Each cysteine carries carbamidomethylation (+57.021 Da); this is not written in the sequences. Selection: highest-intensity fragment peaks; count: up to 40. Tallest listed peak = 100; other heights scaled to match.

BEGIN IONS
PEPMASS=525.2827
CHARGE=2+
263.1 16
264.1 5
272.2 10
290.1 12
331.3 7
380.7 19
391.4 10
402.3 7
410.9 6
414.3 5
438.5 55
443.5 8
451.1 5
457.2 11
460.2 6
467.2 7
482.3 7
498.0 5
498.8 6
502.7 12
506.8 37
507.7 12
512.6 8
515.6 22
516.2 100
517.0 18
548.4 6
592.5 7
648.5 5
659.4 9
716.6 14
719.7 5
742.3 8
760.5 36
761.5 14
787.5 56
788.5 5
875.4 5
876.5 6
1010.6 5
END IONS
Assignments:
331.3 y3
659.4 y6
716.6 y7
787.5 y8
263.1 b2
391.4 b4
460.2 b5-H2O
516.2 precursor-H2O^2
788.5 y8 13C
Call: FDAGSQIIAK, probability 40% or something unlisted, probability 60%

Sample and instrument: The origin of the sample is Serendipita vermifera MAFF 305830. Sample details: method: 2D LC-MS/MS, LTQ Orbitrap. The protease here was trypsin. Fragment tolerance: 0.5 m/z.